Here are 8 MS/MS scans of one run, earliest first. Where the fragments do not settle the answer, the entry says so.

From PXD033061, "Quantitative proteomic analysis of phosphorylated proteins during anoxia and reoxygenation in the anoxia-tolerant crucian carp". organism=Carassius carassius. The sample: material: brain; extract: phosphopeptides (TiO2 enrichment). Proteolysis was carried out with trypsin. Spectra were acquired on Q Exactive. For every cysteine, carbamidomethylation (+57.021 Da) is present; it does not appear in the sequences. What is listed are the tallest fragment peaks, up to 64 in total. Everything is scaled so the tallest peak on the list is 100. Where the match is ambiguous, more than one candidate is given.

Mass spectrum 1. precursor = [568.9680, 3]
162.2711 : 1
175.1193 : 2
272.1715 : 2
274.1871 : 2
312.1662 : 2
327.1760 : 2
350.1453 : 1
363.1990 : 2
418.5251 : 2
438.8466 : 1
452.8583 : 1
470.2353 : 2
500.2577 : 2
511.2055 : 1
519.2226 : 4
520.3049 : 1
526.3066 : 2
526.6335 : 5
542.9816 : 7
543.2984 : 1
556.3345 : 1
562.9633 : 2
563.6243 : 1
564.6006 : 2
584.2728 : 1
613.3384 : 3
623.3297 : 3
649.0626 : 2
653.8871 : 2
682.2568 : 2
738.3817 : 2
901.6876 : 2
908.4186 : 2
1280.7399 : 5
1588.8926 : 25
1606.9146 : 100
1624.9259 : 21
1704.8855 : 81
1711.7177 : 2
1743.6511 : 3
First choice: RS(ph)TQEILLQAGRPR, weak, 50%; or RST(ph)QEILLQAGRPR, weak, 40%
Annotated peaks (first sequence):
162.2711 : 1 [n/a]
175.1193 : 2 [y1]
272.1715 : 2 [y2]
274.1871 : 2 [n/a]
312.1662 : 2 [n/a]
327.1760 : 2 [b3-H3PO4]
350.1453 : 1 [n/a]
363.1990 : 2 [n/a]
418.5251 : 2 [n/a]
438.8466 : 1 [n/a]
452.8583 : 1 [n/a]
470.2353 : 2 [n/a]
500.2577 : 2 [n/a]
511.2055 : 1 [n/a]
519.2226 : 4 [n/a]
520.3049 : 1 [n/a]
526.3066 : 2 [b9-H3PO4^2+]
526.6335 : 5 [n/a]
542.9816 : 7 [n/a]
543.2984 : 1 [n/a]
556.3345 : 1 [y5]
562.9633 : 2 [precursor-H2O^3+]
563.6243 : 1 [n/a]
564.6006 : 2 [n/a]
584.2728 : 1 [b5-H3PO4]
613.3384 : 3 [n/a]
623.3297 : 3 [n/a]
649.0626 : 2 [n/a]
653.8871 : 2 [n/a]
682.2568 : 2 [b5]
738.3817 : 2 [n/a]
901.6876 : 2 [n/a]
908.4186 : 2 [b7]
1280.7399 : 5 [y11]
1588.8926 : 25 [n/a]
1606.9146 : 100 [n/a]
1624.9259 : 21 [n/a]
1704.8855 : 81 [precursor]
1711.7177 : 2 [n/a]
1743.6511 : 3 [n/a]

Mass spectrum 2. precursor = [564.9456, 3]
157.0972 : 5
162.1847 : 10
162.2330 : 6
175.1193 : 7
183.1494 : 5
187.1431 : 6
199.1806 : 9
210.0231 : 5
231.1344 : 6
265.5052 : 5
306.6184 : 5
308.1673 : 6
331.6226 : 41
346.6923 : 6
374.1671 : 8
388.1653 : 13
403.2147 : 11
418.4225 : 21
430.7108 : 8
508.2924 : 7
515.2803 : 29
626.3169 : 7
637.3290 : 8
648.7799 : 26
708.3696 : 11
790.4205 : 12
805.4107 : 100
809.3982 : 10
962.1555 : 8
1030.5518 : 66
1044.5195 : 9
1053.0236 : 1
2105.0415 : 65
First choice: RNSS(ph)HLLPAEAVYR, weak, 55%; or RNS(ph)SHLLPAEAVYR, weak, 45%
Annotated peaks (first sequence):
157.0972 : 5 [n/a]
162.1847 : 10 [n/a]
162.2330 : 6 [n/a]
175.1193 : 7 [y1]
183.1494 : 5 [n/a]
187.1431 : 6 [n/a]
199.1806 : 9 [n/a]
210.0231 : 5 [n/a]
231.1344 : 6 [n/a]
265.5052 : 5 [n/a]
306.6184 : 5 [n/a]
308.1673 : 6 [n/a]
331.6226 : 41 [b5^2+]
346.6923 : 6 [n/a]
374.1671 : 8 [n/a]
388.1653 : 13 [b6^2+]
403.2147 : 11 [y7^2+]
418.4225 : 21 [n/a]
430.7108 : 8 [n/a]
508.2924 : 7 [y4]
515.2803 : 29 [n/a]
626.3169 : 7 [n/a]
637.3290 : 8 [y5]
648.7799 : 26 [n/a]
708.3696 : 11 [y6]
790.4205 : 12 [b7-H3PO4]
805.4107 : 100 [y7]
809.3982 : 10 [n/a]
962.1555 : 8 [n/a]
1030.5518 : 66 [n/a]
1044.5195 : 9 [n/a]
1053.0236 : 1 [n/a]
2105.0415 : 65 [n/a]

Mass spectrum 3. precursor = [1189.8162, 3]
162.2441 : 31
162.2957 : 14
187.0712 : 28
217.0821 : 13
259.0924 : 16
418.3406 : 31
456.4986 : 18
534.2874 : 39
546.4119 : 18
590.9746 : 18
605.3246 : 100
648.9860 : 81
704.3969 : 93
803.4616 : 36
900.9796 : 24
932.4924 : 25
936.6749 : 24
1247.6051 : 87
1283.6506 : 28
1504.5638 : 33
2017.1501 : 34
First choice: DEEGGEEEGEKGEEGEGEEEGEGEEEVVASTQAK, weak, 60%
Annotated peaks:
162.2441 : 31 [n/a]
162.2957 : 14 [n/a]
187.0712 : 28 [int(EG)]
217.0821 : 13 [a2]
259.0924 : 16 [int(EE)]
418.3406 : 31 [n/a]
456.4986 : 18 [n/a]
534.2874 : 39 [y5]
546.4119 : 18 [n/a]
590.9746 : 18 [n/a]
605.3246 : 100 [y6]
648.9860 : 81 [n/a]
704.3969 : 93 [y7]
803.4616 : 36 [y8]
900.9796 : 24 [n/a]
932.4924 : 25 [y9]
936.6749 : 24 [n/a]
1247.6051 : 87 [y12]
1283.6506 : 28 [n/a]
1504.5638 : 33 [b14]
2017.1501 : 34 [n/a]

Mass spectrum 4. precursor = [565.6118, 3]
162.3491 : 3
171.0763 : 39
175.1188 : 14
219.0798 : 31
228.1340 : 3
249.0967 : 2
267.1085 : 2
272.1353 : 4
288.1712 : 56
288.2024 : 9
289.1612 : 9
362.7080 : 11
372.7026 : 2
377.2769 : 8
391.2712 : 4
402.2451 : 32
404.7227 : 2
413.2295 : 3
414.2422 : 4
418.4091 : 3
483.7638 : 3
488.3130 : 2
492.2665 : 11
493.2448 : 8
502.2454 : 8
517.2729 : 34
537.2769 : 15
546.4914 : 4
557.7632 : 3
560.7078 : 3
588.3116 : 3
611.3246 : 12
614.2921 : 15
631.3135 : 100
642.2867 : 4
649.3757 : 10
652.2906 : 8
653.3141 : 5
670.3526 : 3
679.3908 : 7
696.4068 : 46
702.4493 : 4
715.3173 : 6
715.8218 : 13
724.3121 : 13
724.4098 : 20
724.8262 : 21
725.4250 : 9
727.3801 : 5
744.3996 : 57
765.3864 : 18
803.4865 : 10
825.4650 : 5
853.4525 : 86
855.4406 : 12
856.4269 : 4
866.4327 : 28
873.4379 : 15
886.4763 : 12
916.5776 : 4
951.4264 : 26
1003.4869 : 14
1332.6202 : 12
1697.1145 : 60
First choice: GSIRQS(ph)LELNDLNR, very strong, 98%
Annotated peaks:
162.3491 : 3 [n/a]
171.0763 : 39 [n/a]
175.1188 : 14 [y1]
219.0798 : 31 [n/a]
228.1340 : 3 [int(LN)]
249.0967 : 2 [n/a]
267.1085 : 2 [n/a]
272.1353 : 4 [y2-NH3]
288.1712 : 56 [n/a]
288.2024 : 9 [n/a]
289.1612 : 9 [y2]
362.7080 : 11 [b7-H3PO4^2+]
372.7026 : 2 [y6^2+]
377.2769 : 8 [n/a]
391.2712 : 4 [n/a]
402.2451 : 32 [y3]
404.7227 : 2 [n/a]
413.2295 : 3 [n/a]
414.2422 : 4 [b4]
418.4091 : 3 [n/a]
483.7638 : 3 [n/a]
488.3130 : 2 [n/a]
492.2665 : 11 [n/a]
493.2448 : 8 [n/a]
502.2454 : 8 [n/a]
517.2729 : 34 [y4]
537.2769 : 15 [n/a]
546.4914 : 4 [n/a]
557.7632 : 3 [n/a]
560.7078 : 3 [n/a]
588.3116 : 3 [n/a]
611.3246 : 12 [b6-H3PO4]
614.2921 : 15 [y5-NH3]
631.3135 : 100 [y5]
642.2867 : 4 [n/a]
649.3757 : 10 [n/a]
652.2906 : 8 [n/a]
653.3141 : 5 [n/a]
670.3526 : 3 [y11-H3PO4^2+]
679.3908 : 7 [n/a]
696.4068 : 46 [n/a]
702.4493 : 4 [n/a]
715.3173 : 6 [n/a]
715.8218 : 13 [n/a]
724.3121 : 13 [n/a]
724.4098 : 20 [b7-H3PO4]
724.8262 : 21 [n/a]
725.4250 : 9 [n/a]
727.3801 : 5 [n/a]
744.3996 : 57 [y6]
765.3864 : 18 [n/a]
803.4865 : 10 [n/a]
825.4650 : 5 [n/a]
853.4525 : 86 [b8-H3PO4]
855.4406 : 12 [n/a]
856.4269 : 4 [n/a]
866.4327 : 28 [n/a]
873.4379 : 15 [y7]
886.4763 : 12 [n/a]
916.5776 : 4 [n/a]
951.4264 : 26 [b8]
1003.4869 : 14 [n/a]
1332.6202 : 12 [n/a]
1697.1145 : 60 [n/a]

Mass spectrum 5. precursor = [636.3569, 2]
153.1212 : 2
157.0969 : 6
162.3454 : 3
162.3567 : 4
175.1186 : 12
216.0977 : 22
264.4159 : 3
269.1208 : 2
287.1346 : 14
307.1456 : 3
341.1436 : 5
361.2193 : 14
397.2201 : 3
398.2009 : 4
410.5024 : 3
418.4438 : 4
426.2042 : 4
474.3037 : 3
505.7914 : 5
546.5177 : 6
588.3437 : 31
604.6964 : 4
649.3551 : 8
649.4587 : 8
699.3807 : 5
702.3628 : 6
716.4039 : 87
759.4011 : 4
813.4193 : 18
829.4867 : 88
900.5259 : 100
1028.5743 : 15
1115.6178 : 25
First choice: GVSQAIQNLSVR, very strong, 99%
Annotated peaks:
153.1212 : 2 [n/a]
157.0969 : 6 [b2]
162.3454 : 3 [n/a]
162.3567 : 4 [n/a]
175.1186 : 12 [y1]
216.0977 : 22 [int(SQ)]
264.4159 : 3 [n/a]
269.1208 : 2 [n/a]
287.1346 : 14 [int(SQA)]
307.1456 : 3 [n/a]
341.1436 : 5 [n/a]
361.2193 : 14 [y3]
397.2201 : 3 [n/a]
398.2009 : 4 [n/a]
410.5024 : 3 [n/a]
418.4438 : 4 [n/a]
426.2042 : 4 [n/a]
474.3037 : 3 [y4]
505.7914 : 5 [y9-H2O^2+]
546.5177 : 6 [n/a]
588.3437 : 31 [y5]
604.6964 : 4 [n/a]
649.3551 : 8 [n/a]
649.4587 : 8 [n/a]
699.3807 : 5 [y6-NH3]
702.3628 : 6 [n/a]
716.4039 : 87 [y6]
759.4011 : 4 [n/a]
813.4193 : 18 [n/a]
829.4867 : 88 [y7]
900.5259 : 100 [y8]
1028.5743 : 15 [y9]
1115.6178 : 25 [y10]

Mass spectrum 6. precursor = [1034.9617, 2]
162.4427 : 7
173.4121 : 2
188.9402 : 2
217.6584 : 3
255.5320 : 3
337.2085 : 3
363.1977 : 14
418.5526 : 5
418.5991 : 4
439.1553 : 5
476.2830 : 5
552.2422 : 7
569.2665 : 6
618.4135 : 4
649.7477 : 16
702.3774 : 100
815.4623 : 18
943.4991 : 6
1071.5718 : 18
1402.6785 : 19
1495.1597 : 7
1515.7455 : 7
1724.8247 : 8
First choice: GGS(ph)TGNLSDEQQLPELSTR, weak, 55%; or GGST(ph)GNLSDEQQLPELSTR, very weak, 35%
Annotated peaks (first sequence):
162.4427 : 7 [n/a]
173.4121 : 2 [n/a]
188.9402 : 2 [n/a]
217.6584 : 3 [n/a]
255.5320 : 3 [n/a]
337.2085 : 3 [n/a]
363.1977 : 14 [y3]
418.5526 : 5 [n/a]
418.5991 : 4 [n/a]
439.1553 : 5 [n/a]
476.2830 : 5 [y4]
552.2422 : 7 [n/a]
569.2665 : 6 [b7-H3PO4]
618.4135 : 4 [n/a]
649.7477 : 16 [n/a]
702.3774 : 100 [y6]
815.4623 : 18 [y7]
943.4991 : 6 [n/a]
1071.5718 : 18 [y9]
1402.6785 : 19 [y12]
1495.1597 : 7 [n/a]
1515.7455 : 7 [y13]
1724.8247 : 8 [n/a]

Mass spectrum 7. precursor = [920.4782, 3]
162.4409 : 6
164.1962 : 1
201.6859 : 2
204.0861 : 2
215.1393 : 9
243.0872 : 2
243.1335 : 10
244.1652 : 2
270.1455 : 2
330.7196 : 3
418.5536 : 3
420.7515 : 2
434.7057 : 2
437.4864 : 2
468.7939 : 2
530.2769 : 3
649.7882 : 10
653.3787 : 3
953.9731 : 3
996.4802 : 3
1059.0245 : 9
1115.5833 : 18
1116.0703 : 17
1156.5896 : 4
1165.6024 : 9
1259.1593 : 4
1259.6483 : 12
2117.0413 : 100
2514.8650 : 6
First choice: LESTVLPILEAQTTSKEESQTETPK, weak, 60%
Annotated peaks:
162.4409 : 6 [n/a]
164.1962 : 1 [n/a]
201.6859 : 2 [n/a]
204.0861 : 2 [n/a]
215.1393 : 9 [a2]
243.0872 : 2 [n/a]
243.1335 : 10 [b2]
244.1652 : 2 [y2]
270.1455 : 2 [n/a]
330.7196 : 3 [n/a]
418.5536 : 3 [n/a]
420.7515 : 2 [n/a]
434.7057 : 2 [n/a]
437.4864 : 2 [n/a]
468.7939 : 2 [n/a]
530.2769 : 3 [b5]
649.7882 : 10 [n/a]
653.3787 : 3 [n/a]
953.9731 : 3 [y17^2+]
996.4802 : 3 [n/a]
1059.0245 : 9 [y19^2+]
1115.5833 : 18 [y20^2+]
1116.0703 : 17 [n/a]
1156.5896 : 4 [y21-NH3^2+]
1165.6024 : 9 [n/a]
1259.1593 : 4 [y23^2+]
1259.6483 : 12 [n/a]
2117.0413 : 100 [y19]
2514.8650 : 6 [n/a]

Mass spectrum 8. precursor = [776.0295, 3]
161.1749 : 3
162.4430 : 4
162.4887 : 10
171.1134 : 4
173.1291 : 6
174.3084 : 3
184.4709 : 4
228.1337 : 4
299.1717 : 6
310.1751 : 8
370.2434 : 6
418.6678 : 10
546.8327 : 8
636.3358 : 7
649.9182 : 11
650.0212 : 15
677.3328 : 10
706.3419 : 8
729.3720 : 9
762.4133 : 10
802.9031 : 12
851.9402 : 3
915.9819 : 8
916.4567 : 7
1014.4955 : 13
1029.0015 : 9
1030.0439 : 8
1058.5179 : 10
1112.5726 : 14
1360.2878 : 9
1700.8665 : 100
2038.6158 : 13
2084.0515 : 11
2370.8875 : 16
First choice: ISS(ph)GSNPFLDITHDPNAAVYK, very weak, 25%; or IS(ph)SGSNPFLDITHDPNAAVYK, very weak, 25%; or ISSGS(ph)NPFLDITHDPNAAVYK, very weak, 10%
Annotated peaks (first sequence):
161.1749 : 3 [n/a]
162.4430 : 4 [n/a]
162.4887 : 10 [n/a]
171.1134 : 4 [n/a]
173.1291 : 6 [a2]
174.3084 : 3 [n/a]
184.4709 : 4 [n/a]
228.1337 : 4 [n/a]
299.1717 : 6 [n/a]
310.1751 : 8 [y2]
370.2434 : 6 [n/a]
418.6678 : 10 [n/a]
546.8327 : 8 [n/a]
636.3358 : 7 [n/a]
649.9182 : 11 [n/a]
650.0212 : 15 [n/a]
677.3328 : 10 [n/a]
706.3419 : 8 [n/a]
729.3720 : 9 [n/a]
762.4133 : 10 [y7]
802.9031 : 12 [n/a]
851.9402 : 3 [n/a]
915.9819 : 8 [n/a]
916.4567 : 7 [n/a]
1014.4955 : 13 [y9]
1029.0015 : 9 [n/a]
1030.0439 : 8 [n/a]
1058.5179 : 10 [n/a]
1112.5726 : 14 [n/a]
1360.2878 : 9 [n/a]
1700.8665 : 100 [y15]
2038.6158 : 13 [n/a]
2084.0515 : 11 [n/a]
2370.8875 : 16 [n/a]